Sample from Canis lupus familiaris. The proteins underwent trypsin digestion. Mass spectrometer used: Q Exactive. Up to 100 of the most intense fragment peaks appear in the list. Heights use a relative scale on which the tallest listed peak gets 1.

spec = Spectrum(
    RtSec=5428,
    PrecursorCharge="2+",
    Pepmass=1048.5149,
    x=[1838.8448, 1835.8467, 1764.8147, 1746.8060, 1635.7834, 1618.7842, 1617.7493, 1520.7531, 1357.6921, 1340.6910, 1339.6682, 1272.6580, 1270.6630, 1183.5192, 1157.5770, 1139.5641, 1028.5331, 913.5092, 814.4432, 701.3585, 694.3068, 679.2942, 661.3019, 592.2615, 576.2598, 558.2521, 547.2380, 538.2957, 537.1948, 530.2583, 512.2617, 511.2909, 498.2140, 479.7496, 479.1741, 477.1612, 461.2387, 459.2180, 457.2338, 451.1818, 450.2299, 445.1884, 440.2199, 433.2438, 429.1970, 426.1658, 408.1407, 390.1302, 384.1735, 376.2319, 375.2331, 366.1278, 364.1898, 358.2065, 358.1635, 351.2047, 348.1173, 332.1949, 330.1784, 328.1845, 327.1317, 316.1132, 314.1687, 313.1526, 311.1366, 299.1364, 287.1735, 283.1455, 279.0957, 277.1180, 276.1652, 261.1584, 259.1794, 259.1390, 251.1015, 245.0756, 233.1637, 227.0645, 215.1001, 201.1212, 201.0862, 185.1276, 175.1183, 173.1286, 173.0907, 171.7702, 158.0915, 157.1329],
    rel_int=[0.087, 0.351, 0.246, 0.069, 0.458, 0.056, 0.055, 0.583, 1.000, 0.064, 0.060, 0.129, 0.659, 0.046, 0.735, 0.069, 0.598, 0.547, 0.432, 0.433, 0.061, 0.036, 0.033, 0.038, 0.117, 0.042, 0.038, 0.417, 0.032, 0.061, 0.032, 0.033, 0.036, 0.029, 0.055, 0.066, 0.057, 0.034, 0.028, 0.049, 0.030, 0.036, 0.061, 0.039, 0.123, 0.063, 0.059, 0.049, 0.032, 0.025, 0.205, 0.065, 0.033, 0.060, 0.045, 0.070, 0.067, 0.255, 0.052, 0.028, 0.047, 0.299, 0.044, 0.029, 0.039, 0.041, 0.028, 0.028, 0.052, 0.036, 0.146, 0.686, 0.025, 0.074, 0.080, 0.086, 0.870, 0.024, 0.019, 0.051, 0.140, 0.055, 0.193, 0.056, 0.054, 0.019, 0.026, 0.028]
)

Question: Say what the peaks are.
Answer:
* 175.1183 = y1
* 276.1652 = y2
* 375.2331 = y3
* 538.2957 = y4
* 701.3585 = y5
* 814.4432 = y6
* 913.5092 = y7
* 1028.5331 = y8
* 1157.5770 = y9
* 1270.6630 = y10
* 1357.6921 = y11
* 1520.7531 = y12
* 1635.7834 = y13
* 1764.8147 = y14
* 1835.8467 = y15
* 261.1584 = b2
* 332.1949 = b3
* 461.2387 = b4
* 576.2598 = b5
* 1183.5192 = b10
* 158.0915 = y1-NH3
* 259.1390 = y2-NH3
* 358.2065 = y3-NH3
* 1139.5641 = y9-H2O
* 1746.8060 = y14-H2O
* 558.2521 = b5-H2O
* 233.1637 = a2
* 433.2438 = a4
* 157.1329 = int(LA-CO)
* 173.0907 = int(AE-CO)
* 173.1286 = int(SL-CO)
* 185.1276 = int(LA)
* 201.0862 = int(AE)
* 201.1212 = int(SL)
* 215.1001 = int(DV)
* 227.0645 = int(ED-H2O)
* 245.0756 = int(ED)
* 251.1015 = int(YS)
* 279.0957 = int(DY)
* 299.1364 = int(YY-CO)
* 314.1687 = int(LAE)
* 316.1132 = int(AED)
* 327.1317 = int(YY)
* 328.1845 = int(DVL)
* 348.1173 = int(DYS-H2O)
* 366.1278 = int(DYS)
* 390.1302 = int(EDY-H2O)
* 408.1407 = int(EDY)
* 429.1970 = int(LAED)
* 445.1884 = int(SLED)
* 479.1741 = int(AEDY)

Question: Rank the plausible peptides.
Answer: FLAEDYSLEDVLYYVTR
Certainty: 99%

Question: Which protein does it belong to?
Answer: mitogen-activated protein kinase kinase kinase (MAP3K5, A0A8C0RVK6), residues 1322 to 1338.

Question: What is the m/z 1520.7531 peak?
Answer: The ion observed at m/z 1520.7531 is y12. It represents the last 12 residues (YSLEDVLYYVTR), charge 1+.

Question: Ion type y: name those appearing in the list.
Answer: y1, y2, y3, y4, y5, y6, y7, y8, y9, y10, y11, y12, y13, y14 and y15.